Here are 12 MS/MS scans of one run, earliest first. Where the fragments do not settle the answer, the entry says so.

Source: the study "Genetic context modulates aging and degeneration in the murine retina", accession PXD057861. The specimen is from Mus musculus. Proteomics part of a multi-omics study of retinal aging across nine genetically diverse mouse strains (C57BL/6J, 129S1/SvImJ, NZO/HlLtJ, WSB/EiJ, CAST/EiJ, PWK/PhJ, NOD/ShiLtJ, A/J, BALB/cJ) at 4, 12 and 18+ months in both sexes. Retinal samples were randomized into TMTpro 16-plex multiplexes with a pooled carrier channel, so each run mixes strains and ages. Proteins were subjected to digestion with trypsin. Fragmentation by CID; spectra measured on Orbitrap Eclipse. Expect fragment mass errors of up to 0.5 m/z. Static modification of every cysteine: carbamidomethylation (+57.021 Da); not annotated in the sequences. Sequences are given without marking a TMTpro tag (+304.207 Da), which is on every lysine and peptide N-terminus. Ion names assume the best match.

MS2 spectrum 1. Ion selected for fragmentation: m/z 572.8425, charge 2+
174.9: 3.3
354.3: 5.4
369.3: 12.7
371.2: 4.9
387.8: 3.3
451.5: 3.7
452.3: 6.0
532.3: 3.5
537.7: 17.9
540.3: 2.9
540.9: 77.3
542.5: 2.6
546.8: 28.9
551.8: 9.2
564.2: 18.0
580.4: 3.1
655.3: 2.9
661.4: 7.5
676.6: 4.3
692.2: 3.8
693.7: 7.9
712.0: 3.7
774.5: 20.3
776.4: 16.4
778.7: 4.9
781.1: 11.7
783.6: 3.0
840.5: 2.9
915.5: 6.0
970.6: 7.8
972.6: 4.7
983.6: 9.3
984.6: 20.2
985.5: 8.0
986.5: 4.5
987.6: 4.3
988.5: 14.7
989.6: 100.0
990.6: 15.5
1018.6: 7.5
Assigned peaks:
ion	m/z
y3-NH3+	354.3
y3+	371.2
prec-H2O++	564.2
y5-H2O+	580.4
y6+	655.3
b4+	661.4
b5+	774.5
y7+	783.6
b7+	970.6
Likeliest peptide: GQGNLPVR
How sure: near certain
Competing matches: none in contention
Formula: C43[13C]7H86N14[15N]2O14
Explained intensity: 15%

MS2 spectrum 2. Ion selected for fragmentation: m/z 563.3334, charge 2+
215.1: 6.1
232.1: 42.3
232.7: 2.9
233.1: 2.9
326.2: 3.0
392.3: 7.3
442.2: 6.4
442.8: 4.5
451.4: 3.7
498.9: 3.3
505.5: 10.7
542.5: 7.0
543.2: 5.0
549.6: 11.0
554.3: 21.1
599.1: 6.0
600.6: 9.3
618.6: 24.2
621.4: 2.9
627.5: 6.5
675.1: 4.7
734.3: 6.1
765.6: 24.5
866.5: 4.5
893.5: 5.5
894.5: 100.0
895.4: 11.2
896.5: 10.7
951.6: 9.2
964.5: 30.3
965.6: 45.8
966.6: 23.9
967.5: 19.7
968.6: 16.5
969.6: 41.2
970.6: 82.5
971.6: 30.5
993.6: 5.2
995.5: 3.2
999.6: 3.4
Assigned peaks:
ion	m/z
y2-NH3+	215.1
y2+	232.1
b1+	392.3
b2+	505.5
prec-H2O++	554.3
b3-H2O+	600.6
b3+	618.6
y5+	621.4
y6+	734.3
b4+	765.6
a5+	866.5
b5+	894.5
b5+ isotope	895.4
b6+	951.6
Likeliest peptide: SLLFEGR
How sure: near certain
Competing matches: none in contention
Formula: C45[13C]7H85N11[15N]2O14
Explained intensity: 42%

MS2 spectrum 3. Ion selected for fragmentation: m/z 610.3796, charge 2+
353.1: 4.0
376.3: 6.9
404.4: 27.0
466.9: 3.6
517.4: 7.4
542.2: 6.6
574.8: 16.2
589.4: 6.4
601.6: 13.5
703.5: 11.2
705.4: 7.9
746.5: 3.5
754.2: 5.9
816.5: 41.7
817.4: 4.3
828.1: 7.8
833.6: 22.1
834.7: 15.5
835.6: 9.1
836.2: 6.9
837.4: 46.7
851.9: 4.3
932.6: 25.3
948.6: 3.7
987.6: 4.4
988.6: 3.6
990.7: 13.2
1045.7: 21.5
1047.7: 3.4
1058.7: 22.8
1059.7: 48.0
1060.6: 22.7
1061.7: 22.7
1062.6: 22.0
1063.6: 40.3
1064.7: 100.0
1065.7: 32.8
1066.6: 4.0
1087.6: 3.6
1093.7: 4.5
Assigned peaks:
ion	m/z
a1+	376.3
b1+	404.4
b2+	517.4
prec-H2O++	601.6
y6+	703.5
b4+	705.4
y7+	816.5
y7+ isotope	817.4
b5+	833.6
b6+	932.6
b7+	1045.7
Likeliest peptide: VLGMQVLR
How sure: near certain
Competing matches: none in contention
Formula: C48[13C]7H99N13[15N]2O13S
Explained intensity: 28%

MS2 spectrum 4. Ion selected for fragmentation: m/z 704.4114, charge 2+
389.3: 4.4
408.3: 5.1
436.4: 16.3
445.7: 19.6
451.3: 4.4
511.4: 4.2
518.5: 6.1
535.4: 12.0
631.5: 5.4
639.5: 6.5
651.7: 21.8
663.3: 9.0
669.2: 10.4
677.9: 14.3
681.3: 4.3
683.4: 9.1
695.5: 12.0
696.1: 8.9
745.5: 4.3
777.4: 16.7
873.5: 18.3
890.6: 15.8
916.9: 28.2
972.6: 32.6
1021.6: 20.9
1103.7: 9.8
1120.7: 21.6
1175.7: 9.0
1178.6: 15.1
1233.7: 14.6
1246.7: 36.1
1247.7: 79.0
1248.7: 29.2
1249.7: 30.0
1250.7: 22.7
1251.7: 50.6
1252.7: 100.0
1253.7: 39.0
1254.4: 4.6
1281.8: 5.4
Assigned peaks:
ion	m/z
a1+	408.3
b1+	436.4
y4+	518.5
b2+	535.4
y5+	631.5
b3+	663.3
prec-H2O++	695.5
y6+	745.5
b4+	777.4
y7+	873.5
b5+	890.6
y8+	972.6
b6+	1021.6
b7+	1120.7
b8+	1233.7
Likeliest peptide: MVQNLMVLR
How sure: near certain
Competing matches: none in contention
Formula: C55[13C]7H111N15[15N]2O15S2
Explained intensity: 27%

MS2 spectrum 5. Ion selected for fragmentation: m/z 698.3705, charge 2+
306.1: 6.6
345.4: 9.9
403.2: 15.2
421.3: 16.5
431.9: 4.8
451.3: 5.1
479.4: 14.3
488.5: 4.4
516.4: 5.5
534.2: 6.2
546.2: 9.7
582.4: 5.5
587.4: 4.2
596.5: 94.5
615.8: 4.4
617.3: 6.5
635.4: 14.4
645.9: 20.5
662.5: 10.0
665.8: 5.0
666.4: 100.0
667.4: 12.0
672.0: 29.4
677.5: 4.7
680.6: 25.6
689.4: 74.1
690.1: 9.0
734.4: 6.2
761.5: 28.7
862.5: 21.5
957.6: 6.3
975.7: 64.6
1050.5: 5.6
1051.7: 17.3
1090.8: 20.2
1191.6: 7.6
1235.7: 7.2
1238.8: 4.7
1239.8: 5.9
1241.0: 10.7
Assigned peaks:
ion	m/z
y2+	306.1
y3-H2O+	403.2
y3+	421.3
y4-H2O+	516.4
y4+	534.2
y5-H2O+	617.3
y5+	635.4
b3+	662.5
prec-H2O++	689.4
y6+	734.4
b4+	761.5
b5+	862.5
b6-H2O+	957.6
b6+	975.7
b7+	1090.8
b8+	1191.6
Likeliest peptide: EEVVTIDTW
How sure: near certain
Competing matches: none in contention
Formula: C57[13C]7H99N11[15N]2O21
Explained intensity: 43%

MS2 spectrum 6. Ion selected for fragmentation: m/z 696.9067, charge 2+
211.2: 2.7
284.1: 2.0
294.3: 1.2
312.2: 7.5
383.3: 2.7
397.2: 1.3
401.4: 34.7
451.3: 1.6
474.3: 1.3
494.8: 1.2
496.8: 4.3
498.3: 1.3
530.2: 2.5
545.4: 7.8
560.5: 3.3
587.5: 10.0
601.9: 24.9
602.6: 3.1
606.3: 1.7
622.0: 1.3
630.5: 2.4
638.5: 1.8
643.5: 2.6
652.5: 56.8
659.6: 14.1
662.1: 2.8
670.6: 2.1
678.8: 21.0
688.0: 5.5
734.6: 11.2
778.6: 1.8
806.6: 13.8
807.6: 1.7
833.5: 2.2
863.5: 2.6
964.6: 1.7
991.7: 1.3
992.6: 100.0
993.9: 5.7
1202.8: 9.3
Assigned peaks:
ion	m/z
y4-H2O+	383.3
y4+	401.4
y5+	530.2
b3+	560.5
y6+	587.5
b4+	659.6
prec-H2O++	688.0
y7+	734.6
b5+	806.6
b5+ isotope	807.6
y8+	833.5
b6+	863.5
b7+	992.6
b9+	1202.8
Likeliest peptide: GVVVFGEPITA
How sure: near certain
Competing matches: none in contention
Formula: C59[13C]7H106N12[15N]2O18
Explained intensity: 57%

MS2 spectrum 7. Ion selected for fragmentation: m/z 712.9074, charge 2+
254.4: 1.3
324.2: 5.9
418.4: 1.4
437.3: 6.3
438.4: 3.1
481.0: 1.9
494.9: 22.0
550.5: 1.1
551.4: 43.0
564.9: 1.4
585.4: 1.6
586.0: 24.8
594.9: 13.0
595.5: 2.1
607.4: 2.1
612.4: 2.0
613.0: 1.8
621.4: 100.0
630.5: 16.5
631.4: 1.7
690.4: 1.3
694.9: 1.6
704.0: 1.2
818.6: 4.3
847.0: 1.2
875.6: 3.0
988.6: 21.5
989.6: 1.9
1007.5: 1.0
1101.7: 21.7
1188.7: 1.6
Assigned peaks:
ion	m/z
y3+	324.2
b1+	418.4
y4+	437.3
y6+	607.4
b5+	818.6
b6+	875.6
b7+	988.6
b8+	1101.7
Likeliest peptide: LGNTQGIISAF
How sure: near certain
Competing matches: none in contention
Formula: C58[13C]7H106N14[15N]2O19
Explained intensity: 21%

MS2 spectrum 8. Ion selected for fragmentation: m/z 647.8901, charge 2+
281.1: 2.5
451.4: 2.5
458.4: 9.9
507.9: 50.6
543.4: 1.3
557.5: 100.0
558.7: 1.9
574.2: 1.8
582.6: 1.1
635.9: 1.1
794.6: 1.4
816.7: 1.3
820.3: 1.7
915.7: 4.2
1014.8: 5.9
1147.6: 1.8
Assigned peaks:
ion	m/z
y2+	281.1
b2-NH3+	458.4
b6+	915.7
b7+	1014.8
Likeliest peptide: VAPPFVVVY
How sure: very likely
Competing matches: none in contention
Formula: C59[13C]7H100N10[15N]2O14
Explained intensity: 12%

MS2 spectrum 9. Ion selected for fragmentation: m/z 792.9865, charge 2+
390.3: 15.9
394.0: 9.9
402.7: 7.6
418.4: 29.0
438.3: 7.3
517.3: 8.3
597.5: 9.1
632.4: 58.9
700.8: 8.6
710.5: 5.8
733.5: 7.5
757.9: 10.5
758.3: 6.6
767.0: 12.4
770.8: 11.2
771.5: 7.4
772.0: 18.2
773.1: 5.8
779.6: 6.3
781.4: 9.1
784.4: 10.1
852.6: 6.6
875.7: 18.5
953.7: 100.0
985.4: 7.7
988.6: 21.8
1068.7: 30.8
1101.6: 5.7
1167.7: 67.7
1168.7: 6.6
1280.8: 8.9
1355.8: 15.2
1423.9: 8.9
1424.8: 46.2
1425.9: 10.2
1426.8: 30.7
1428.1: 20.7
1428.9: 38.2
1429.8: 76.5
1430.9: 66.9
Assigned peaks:
ion	m/z
a1+	390.3
b1+	418.4
b2+	517.3
y5+	597.5
b3+	632.4
y6+	710.5
b4+	733.5
y7+	781.4
y8+	852.6
b6+	875.7
y9+	953.7
b7+	988.6
y10+	1068.7
b8+	1101.6
y11+	1167.7
y11+ isotope	1168.7
b10-NH3+	1280.8
Likeliest peptide: LVDTAALIVD(-h2o)LR
How sure: likely
Competing matches: none in contention

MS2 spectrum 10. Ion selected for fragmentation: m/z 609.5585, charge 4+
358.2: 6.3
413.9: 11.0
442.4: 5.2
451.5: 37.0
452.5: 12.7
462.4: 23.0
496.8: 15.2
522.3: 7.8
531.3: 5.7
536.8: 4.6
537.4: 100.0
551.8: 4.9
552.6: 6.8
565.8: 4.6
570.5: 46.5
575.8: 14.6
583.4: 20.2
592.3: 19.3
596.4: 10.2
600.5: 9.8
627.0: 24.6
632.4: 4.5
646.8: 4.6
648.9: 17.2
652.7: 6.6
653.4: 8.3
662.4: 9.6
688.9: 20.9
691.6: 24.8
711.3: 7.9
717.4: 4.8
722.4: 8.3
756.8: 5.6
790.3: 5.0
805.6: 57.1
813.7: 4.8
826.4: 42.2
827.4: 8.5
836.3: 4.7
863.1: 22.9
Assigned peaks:
ion	m/z
b4++	413.9
y1+	451.5
y6++	496.8
y2+	552.6
y7++	570.5
b2+	583.4
b7++	592.3
y8++	627.0
b8++	648.9
y9++	691.6
b3+	711.3
b9++	722.4
y11++	805.6
b4+	826.4
b4+ isotope	827.4
y12++	863.1
Likeliest peptide: FMQDPMEIFVDD(-h2o)ETK
How sure: long shot
Competing matches: FMQDPMEIFVD(-h2o)DETK (long shot); FMQDPMEIFVDDE(-h2o)TK (long shot); FMQDPMEIFVDDET(-h2o)K (long shot)

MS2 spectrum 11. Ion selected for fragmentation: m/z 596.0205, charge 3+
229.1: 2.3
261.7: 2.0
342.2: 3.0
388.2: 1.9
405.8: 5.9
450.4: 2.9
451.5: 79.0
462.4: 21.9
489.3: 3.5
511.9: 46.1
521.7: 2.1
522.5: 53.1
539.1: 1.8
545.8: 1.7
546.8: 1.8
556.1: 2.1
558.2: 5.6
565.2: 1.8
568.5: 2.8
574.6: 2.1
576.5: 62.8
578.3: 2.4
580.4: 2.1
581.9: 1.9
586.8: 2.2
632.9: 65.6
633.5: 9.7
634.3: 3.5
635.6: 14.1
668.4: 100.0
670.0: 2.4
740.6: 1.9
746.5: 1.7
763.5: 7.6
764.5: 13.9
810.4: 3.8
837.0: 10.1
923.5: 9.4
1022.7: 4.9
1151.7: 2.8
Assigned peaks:
ion	m/z
y2++	261.7
y1+	451.5
b5++	462.4
b6++	511.9
y2+	522.5
b7++	576.5
b8++	632.9
y3+	635.6
b9++	668.4
y4+	764.5
b4+	810.4
b5+	923.5
b6+	1022.7
b7+	1151.7
Likeliest peptide: VMQM(ox)LVELAK
How sure: toss-up
Competing matches: VM(ox)QMLVELAK (toss-up)

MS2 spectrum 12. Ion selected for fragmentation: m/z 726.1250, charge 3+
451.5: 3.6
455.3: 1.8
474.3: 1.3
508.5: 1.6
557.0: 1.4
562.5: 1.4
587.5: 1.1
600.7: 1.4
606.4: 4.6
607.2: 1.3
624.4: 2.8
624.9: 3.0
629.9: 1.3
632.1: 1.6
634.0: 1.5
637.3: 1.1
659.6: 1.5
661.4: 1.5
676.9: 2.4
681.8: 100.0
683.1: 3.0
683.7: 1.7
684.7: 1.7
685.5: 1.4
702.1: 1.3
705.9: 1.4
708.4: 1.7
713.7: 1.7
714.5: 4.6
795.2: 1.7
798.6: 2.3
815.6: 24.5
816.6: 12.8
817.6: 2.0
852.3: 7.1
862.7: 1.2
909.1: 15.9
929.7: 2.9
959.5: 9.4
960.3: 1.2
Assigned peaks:
ion	m/z
y8++	624.4
y9++ or b7++	681.8
y7+	815.6
y7+ isotope	816.6
b10++	852.3
b6+	929.7
b12++	959.5
Likeliest peptide: VLALLDKPPFLTQL
How sure: toss-up
Competing matches: none in contention